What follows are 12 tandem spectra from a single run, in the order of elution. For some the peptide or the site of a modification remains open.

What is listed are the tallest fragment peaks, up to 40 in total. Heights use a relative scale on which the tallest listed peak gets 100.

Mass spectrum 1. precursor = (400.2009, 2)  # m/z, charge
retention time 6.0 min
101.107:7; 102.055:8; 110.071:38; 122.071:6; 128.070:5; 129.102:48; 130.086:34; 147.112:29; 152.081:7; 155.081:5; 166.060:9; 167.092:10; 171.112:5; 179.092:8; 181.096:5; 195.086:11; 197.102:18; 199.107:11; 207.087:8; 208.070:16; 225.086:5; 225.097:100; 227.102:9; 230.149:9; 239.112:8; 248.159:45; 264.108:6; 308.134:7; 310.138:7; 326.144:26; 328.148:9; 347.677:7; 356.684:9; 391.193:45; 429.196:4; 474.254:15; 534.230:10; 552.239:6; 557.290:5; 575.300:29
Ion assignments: 101.107 immonium K, 102.055 immonium E, 110.071 immonium H, 129.102 y(1)-18, 130.086 y(1)-17, 147.112 y(1), 171.112 int TP-28, 181.096 int TP-18, 197.102 a(2), 199.107 int TP, 207.087 b(2)-18, 225.097 b(2), 227.102 int PE, 230.149 y(2)-18, 239.112 int HT, 248.159 y(2), 308.134 b(3)-18, 310.138 int TPE-18, 326.144 b(3), 328.148 int TPE, 347.677 y(6)-18^2, 356.684 y(6)^2, 391.193 p-18^2, 429.196 int TPET, 474.254 y(4), 534.230 b(5)-18, 552.239 b(5), 557.290 y(5)-18, 575.300 y(5)
Best match: SHTPETK
Estimated confidence: confident

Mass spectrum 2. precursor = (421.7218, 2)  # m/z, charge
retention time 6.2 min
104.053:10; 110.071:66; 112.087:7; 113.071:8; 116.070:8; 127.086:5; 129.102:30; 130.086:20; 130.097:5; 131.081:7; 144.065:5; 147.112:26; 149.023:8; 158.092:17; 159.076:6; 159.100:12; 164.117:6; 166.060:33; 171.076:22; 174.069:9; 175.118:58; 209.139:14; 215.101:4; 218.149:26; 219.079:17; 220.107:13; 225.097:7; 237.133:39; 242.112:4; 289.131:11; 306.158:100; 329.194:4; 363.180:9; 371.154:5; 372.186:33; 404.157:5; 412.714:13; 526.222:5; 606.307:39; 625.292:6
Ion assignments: 110.071 immonium H, 129.102 y(1)-18, 130.086 y(1)-17, 131.081 int SA-28, 147.112 y(1), 159.076 int SA, 209.139 a(2), 218.149 y(2), 225.097 int HS, 237.133 b(2), 306.158 b(3)-18, 363.180 y(7)-18^2, 372.186 y(7)^2, 412.714 p-18^2, 606.307 y(6), 625.292 b(6)
Best match: VHSATEAK
Estimated confidence: confident

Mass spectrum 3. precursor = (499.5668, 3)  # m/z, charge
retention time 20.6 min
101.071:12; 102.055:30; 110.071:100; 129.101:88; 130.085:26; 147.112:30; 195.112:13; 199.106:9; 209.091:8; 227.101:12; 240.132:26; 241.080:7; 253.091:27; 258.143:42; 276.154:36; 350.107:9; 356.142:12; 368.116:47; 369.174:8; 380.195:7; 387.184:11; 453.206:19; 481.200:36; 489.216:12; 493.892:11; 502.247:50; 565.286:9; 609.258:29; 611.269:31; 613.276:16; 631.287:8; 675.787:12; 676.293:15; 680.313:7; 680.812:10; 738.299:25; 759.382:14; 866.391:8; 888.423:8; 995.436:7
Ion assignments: 101.071 immonium Q, 102.055 immonium E, 110.071 immonium H, 129.101 y(1)-18, 130.085 y(1)-17, 147.112 y(1), 199.106 int EP-28, 209.091 int EP-18, 227.101 int EP, 253.091 b(2), 258.143 y(2)-18, 276.154 y(2), 350.107 b(3)-18, 356.142 int EPE, 368.116 b(3), 380.195 y(6)^2, 387.184 y(3)-18, 453.206 a(4), 481.200 b(4), 489.216 b(8)-18^2, 493.892 p-17^3, 502.247 y(4), 565.286 y(9)^2, 609.258 b(5), 611.269 b(10)^2, 613.276 y(5)-18, 631.287 y(5), 675.787 b(11)^2, 676.293 b(11)^2 isotope, 680.313 y(11)^2, 680.812 y(11)^2 isotope, 738.299 b(6), 759.382 y(6), 866.391 b(7), 888.423 y(7), 995.436 b(8)
Best match: HDDIQEKEPEEK
Estimated confidence: confident

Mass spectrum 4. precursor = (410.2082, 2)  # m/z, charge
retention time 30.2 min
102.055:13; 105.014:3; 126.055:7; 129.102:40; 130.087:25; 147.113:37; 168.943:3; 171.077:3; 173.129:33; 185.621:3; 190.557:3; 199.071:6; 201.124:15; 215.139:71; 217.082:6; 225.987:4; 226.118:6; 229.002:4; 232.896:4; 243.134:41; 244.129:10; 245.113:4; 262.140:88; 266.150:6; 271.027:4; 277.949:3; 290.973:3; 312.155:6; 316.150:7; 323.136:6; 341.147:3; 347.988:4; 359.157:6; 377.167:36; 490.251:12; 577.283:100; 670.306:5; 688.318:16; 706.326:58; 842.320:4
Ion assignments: 102.055 immonium E, 129.102 y(1)-18, 130.087 y(1)-17, 147.113 y(1), 173.129 int SL-28, 199.071 int ES-18, 201.124 int SL, 215.139 a(2), 217.082 int ES, 243.134 b(2), 244.129 y(2)-18, 245.113 y(2)-17, 262.140 y(2), 312.155 b(3)-18, 316.150 int SLD, 359.157 y(3)-18, 377.167 y(3), 490.251 y(4), 577.283 y(5), 688.318 y(6)-18, 706.326 y(6)
Best match: IESLDDK
Estimated confidence: possible
Close rivals: IESIDDK (possible)

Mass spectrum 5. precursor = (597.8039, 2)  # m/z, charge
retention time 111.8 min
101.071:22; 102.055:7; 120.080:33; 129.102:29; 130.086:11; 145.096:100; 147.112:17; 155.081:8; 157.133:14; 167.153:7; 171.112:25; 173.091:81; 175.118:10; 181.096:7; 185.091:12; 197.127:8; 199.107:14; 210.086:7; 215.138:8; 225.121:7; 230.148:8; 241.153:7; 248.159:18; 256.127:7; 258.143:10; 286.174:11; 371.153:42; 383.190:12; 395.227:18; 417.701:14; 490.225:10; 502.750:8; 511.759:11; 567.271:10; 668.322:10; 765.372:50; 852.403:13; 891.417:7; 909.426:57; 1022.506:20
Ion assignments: 120.080 immonium F, 129.102 y(1)-18, 130.086 y(1)-17, 145.096 a(2), 147.112 y(1), 155.081 b(2)-18, 171.112 int IG, 173.091 b(2), 181.096 int PT-18, 185.091 int SP, 199.107 int PT, 230.148 y(2)-18, 248.159 y(2), 256.127 int PTG, 258.143 int IGS, 286.174 b(3), 371.153 int PTGD, 383.190 y(7)^2, 395.227 y(3), 417.701 y(8)-18^2, 502.750 y(10)-18^2, 511.759 y(10)^2, 567.271 y(5), 668.322 y(6), 765.372 y(7), 852.403 y(8), 891.417 y(9)-18, 909.426 y(9), 1022.506 y(10)
Best match: TAIGSPTGDFTK
Estimated confidence: confident

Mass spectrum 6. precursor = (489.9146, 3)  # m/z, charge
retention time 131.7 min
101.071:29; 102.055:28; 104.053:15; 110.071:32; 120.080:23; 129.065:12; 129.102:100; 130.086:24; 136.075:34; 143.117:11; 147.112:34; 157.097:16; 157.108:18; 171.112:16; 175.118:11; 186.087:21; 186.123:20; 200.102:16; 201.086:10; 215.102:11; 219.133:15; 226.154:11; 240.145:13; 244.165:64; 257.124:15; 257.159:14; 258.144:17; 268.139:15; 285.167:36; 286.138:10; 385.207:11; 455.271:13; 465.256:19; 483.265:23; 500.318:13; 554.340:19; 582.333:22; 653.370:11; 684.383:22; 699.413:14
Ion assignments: 101.071 immonium Q, 102.055 immonium E, 104.053 immonium M, 129.102 y(1)-18, 130.086 y(1)-17, 136.075 immonium Y, 147.112 y(1), 257.159 y(2)-18, 258.144 y(2)-17, 268.139 b(2)-17, 285.167 b(2), 455.271 a(4), 465.256 b(4)-18, 483.265 b(4), 554.340 a(5), 582.333 b(5), 653.370 b(6)
Best match: RQPTVAEM[+15.9949]TYQK
Estimated confidence: probable

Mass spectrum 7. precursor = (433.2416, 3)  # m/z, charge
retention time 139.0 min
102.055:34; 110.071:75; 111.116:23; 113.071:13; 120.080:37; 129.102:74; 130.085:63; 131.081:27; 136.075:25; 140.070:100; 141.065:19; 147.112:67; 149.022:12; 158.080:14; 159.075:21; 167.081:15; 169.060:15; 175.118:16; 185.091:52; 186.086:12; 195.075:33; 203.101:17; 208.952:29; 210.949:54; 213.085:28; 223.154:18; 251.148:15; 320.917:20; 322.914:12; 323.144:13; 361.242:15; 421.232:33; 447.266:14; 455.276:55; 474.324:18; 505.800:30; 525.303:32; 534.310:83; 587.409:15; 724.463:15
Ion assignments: 102.055 a(1), 110.071 immonium H, 129.102 y(1)-18, 130.085 y(1)-17, 131.081 int TG-28, 141.065 int TG-18, 147.112 y(1), 159.075 int TG, 186.086 int GQ, 203.101 a(2), 213.085 b(2)-18, 223.154 int HI-28, 251.148 int HI, 323.144 int GQH, 361.242 y(3), 455.276 y(8)^2, 474.324 y(4), 505.800 y(9)^2, 525.303 y(10)-18^2, 534.310 y(10)^2, 587.409 y(5), 724.463 y(6)
Best match: ETGTGQHILTIK
Estimated confidence: confident

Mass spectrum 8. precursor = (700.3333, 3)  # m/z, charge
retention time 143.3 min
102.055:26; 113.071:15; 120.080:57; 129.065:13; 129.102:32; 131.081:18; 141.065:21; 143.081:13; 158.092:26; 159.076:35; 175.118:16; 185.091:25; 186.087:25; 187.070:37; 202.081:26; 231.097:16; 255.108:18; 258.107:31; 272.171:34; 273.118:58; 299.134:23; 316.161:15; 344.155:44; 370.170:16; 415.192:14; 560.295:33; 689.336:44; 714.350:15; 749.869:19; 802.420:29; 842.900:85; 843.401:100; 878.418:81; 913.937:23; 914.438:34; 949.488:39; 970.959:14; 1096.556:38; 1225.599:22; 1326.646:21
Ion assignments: 102.055 immonium E, 120.080 immonium F, 129.065 int AG, 131.081 a(2), 141.065 b(2)-18, 143.081 int AA, 158.092 y(1)-17, 159.076 b(2), 175.118 y(1), 186.087 int NA, 187.070 int GE, 202.081 int SN, 231.097 int TE, 255.108 b(3)-18, 258.107 int AGE, 272.171 y(2), 273.118 b(3), 316.161 a(4), 344.155 b(4), 415.192 b(5), 560.295 y(4), 689.336 y(5), 714.350 y(11)^2, 749.869 y(12)^2, 802.420 y(6), 842.900 y(14)^2, 843.401 y(14)^2 isotope, 878.418 y(15)^2, 913.937 y(16)^2, 914.438 y(16)^2 isotope, 949.488 y(7), 970.959 y(17)^2, 1096.556 y(8), 1225.599 y(9), 1326.646 y(10)
Best match: ASNAAGEATTEFFIEC[+57.0215]KPR
Estimated confidence: confident

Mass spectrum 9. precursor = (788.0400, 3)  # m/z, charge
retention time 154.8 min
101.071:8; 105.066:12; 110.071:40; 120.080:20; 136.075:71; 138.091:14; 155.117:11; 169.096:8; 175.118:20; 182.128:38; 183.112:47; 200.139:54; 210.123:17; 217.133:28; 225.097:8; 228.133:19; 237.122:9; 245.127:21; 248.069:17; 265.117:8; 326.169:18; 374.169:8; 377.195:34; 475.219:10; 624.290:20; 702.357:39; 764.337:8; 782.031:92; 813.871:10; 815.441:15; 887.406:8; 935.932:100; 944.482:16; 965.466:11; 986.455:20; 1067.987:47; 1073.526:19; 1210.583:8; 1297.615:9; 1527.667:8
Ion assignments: 101.071 a(1), 110.071 immonium H, 120.080 immonium F, 136.075 immonium Y, 175.118 y(1), 200.139 a(2), 210.123 b(2)-18, 217.133 int PF-28, 225.097 int SH, 228.133 b(2), 237.122 int YT-28, 245.127 int PF, 265.117 int YT, 326.169 int PLD, 374.169 b(3)-17, 377.195 y(3), 475.219 b(4)-17, 702.357 y(6), 764.337 y(13)^2, 782.031 p-18^3, 813.871 y(14)^2, 815.441 y(7), 887.406 y(15)^2, 944.482 y(8), 986.455 y(17)^2, 1067.987 y(18)^2, 1073.526 y(9), 1210.583 y(10), 1297.615 y(11), 1527.667 y(13)
Best match: QVYTPFVDDSHEELPLDMAR
Estimated confidence: confident

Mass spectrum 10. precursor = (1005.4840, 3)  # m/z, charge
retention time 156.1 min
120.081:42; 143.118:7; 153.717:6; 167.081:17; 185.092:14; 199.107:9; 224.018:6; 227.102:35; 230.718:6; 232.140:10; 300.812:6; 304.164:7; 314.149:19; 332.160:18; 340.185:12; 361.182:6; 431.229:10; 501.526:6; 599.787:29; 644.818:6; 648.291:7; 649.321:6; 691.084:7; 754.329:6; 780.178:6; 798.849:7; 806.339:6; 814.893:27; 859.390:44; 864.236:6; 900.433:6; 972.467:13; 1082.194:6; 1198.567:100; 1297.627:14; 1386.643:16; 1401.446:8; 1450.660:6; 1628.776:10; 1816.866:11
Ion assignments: 120.081 immonium F, 143.118 a(2), 167.081 int PS-18, 185.092 int PS, 199.107 int PE-28, 227.102 int PE, 232.140 y(2), 314.149 int ISM-18, 332.160 int ISM, 340.185 int PEL, 361.182 y(3), 431.229 int PSFV, 599.787 y(11)^2, 648.291 y(6), 649.321 y(12)^2, 754.329 b(8), 814.893 y(15)^2, 859.390 y(8), 972.467 y(9), 1198.567 y(11), 1297.627 y(12), 1386.643 b(14), 1628.776 y(15), 1816.866 b(18)
Best match: GLEGGPENSTISMLPSFVPELPNGTEEGR
Estimated confidence: probable

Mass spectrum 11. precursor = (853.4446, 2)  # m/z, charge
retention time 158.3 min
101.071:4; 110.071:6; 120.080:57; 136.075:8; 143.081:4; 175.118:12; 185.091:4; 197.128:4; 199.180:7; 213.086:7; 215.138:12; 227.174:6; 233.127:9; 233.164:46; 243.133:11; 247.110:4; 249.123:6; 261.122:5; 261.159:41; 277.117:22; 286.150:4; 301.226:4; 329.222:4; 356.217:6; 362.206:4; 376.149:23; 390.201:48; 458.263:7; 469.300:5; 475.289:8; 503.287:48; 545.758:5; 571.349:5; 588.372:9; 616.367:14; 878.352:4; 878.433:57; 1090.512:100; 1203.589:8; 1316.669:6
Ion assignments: 101.071 immonium Q, 120.080 immonium F, 136.075 immonium Y, 175.118 y(1), 185.091 int PD-28, 199.180 int LL-28, 213.086 int PD, 215.138 int EL-28, 227.174 int LL, 233.127 int PY-28, 233.164 a(2), 243.133 int EL, 249.123 int FE-28, 261.122 int PY, 261.159 b(2), 277.117 int FE, 286.150 y(2)-17, 356.217 int ELL, 362.206 a(3), 376.149 int DPY, 390.201 b(3), 475.289 a(4), 503.287 b(4), 545.758 y(9)^2, 588.372 a(5), 616.367 b(5), 878.433 y(7), 1090.512 y(9), 1203.589 b(10), 1316.669 b(11)
Best match: LFELLPDPYDISQR
Estimated confidence: confident

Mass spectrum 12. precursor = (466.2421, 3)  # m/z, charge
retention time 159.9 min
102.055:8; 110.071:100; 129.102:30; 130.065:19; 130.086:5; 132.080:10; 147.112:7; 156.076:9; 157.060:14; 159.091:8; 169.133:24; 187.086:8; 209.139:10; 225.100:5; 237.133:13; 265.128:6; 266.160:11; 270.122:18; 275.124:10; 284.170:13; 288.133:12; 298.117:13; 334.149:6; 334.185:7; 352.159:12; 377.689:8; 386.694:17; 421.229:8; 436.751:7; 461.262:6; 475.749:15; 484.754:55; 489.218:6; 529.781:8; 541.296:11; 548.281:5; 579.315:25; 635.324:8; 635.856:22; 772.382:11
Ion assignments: 102.055 a(1), 110.071 immonium H, 129.102 y(1)-18, 130.086 y(1)-17, 147.112 y(1), 159.091 immonium W, 209.139 int VH-28, 237.133 int VH, 266.160 y(2)-18, 275.124 int HH, 284.170 y(2), 288.133 a(2), 298.117 b(2)-18, 334.185 int PVH, 352.159 int HVD, 377.689 y(6)-18^2, 386.694 y(6)^2, 421.229 y(3), 475.749 y(8)-18^2, 484.754 y(8)^2, 489.218 int HVDH, 541.296 y(9)^2, 548.281 int PVHVD, 635.324 y(5), 772.382 y(6)
Best match: EWIPVHVDHHK
Estimated confidence: confident

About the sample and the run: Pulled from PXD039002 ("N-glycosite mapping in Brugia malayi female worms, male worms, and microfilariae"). Derived from Brugia malayi. Conditions of this sample: material: whole worms; time: adult male; treatment: PNGase F deglycosylation in 18O water; extract: total tryptic peptides (no enrichment). The peptides result from digestion with trypsin. Acquisition instrument: Q Exactive.